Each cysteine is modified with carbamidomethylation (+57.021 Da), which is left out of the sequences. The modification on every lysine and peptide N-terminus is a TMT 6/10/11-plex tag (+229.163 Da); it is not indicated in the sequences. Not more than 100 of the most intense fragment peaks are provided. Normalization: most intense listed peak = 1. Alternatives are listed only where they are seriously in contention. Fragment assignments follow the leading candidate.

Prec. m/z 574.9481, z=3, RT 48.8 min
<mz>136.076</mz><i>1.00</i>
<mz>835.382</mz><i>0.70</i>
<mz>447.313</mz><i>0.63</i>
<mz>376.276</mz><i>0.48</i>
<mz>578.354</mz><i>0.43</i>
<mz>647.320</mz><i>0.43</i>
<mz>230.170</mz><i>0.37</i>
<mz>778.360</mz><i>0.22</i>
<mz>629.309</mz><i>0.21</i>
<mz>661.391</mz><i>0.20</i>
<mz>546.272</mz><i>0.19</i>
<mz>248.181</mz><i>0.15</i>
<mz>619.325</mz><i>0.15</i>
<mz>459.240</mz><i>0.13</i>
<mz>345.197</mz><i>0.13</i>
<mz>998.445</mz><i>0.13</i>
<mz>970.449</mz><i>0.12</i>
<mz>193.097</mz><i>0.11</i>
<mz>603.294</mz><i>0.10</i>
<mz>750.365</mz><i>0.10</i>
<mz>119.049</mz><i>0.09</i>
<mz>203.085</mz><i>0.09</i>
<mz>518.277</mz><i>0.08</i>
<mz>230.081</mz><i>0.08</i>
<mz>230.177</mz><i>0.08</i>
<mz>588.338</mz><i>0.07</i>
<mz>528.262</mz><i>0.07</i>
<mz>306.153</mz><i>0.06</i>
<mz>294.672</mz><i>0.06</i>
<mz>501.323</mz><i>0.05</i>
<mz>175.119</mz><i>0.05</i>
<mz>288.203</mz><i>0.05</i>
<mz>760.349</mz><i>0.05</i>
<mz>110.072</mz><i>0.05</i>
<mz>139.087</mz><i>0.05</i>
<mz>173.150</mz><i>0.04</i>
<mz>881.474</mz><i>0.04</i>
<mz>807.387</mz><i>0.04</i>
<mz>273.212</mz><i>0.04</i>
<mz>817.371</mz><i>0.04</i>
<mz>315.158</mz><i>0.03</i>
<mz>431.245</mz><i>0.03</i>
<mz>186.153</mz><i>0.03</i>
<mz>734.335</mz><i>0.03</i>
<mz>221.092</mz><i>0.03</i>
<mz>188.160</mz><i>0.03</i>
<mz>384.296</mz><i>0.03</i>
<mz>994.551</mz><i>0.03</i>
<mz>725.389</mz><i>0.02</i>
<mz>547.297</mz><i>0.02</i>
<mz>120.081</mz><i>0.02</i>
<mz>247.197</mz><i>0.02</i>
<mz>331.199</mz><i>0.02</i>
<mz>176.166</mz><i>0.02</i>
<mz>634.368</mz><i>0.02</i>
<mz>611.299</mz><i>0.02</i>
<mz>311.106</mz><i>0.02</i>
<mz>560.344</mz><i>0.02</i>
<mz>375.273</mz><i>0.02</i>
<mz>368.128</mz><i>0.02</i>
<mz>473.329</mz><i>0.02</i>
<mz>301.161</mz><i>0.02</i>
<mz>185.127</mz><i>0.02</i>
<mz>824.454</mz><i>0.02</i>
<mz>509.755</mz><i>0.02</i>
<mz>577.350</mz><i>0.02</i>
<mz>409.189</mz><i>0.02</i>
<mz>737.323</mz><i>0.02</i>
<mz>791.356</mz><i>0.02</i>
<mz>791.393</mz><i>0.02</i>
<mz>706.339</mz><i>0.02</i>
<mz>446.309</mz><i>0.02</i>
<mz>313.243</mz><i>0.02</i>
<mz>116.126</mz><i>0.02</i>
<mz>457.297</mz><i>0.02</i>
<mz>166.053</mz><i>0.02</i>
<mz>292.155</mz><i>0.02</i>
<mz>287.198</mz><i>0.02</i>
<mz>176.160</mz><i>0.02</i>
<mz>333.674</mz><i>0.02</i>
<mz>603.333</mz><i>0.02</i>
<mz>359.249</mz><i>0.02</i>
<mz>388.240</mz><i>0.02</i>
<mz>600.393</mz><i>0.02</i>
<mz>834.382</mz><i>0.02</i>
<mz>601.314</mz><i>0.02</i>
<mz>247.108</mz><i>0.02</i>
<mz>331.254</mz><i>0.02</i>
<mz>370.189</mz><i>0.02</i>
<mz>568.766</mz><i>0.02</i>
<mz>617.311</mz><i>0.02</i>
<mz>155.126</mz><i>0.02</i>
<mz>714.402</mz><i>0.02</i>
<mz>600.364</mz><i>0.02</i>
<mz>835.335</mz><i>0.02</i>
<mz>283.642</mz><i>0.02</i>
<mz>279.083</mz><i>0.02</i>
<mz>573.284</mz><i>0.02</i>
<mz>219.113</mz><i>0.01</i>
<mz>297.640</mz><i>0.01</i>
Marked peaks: 136.076: immonium Y, 193.097: internal GY-CO, 203.085: internal MA, 221.092: internal GY, 230.170: cleaved tag, 279.083: internal M[+15.9949]M, 311.106: internal YM[+15.9949], 345.197: b1, 359.249: y1-NH3, 368.128: internal GYM[+15.9949], 376.276: y1, 431.245: a2, 447.313: y2, 459.240: b2, 518.277: a3, 528.262: b3-H2O, 546.272: b3, 560.344: y3-H2O, 578.354: y3, 619.325: a4, 629.309: b4-H2O, 647.320: b4, 661.391: y4-CH4SO, 725.389: y4, 750.365: a5, 760.349: b5-H2O, 778.360: b5, 807.387: a6, 817.371: b6-H2O, 824.454: y5-CH4SO, 835.382: b6, 881.474: y6-CH4SO, 970.449: a7, 998.445: b7
Candidate peptides:
1. DNSTMGYM[+15.9949]MAK | very high
Monoisotopic mass: 1721.8192 Da
Precursor error: +1.9 ppm
Cleavages seen: 10 of 10
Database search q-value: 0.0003
Order not fixed by the main ion series: none

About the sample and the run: The sample derives from Homo sapiens. Sample conditions: run type: fraction series; material: cells; fraction: 4. Proteins were proteolysed with trypsin. The spectra come from Q Exactive HF, and fragmentation was by HCD.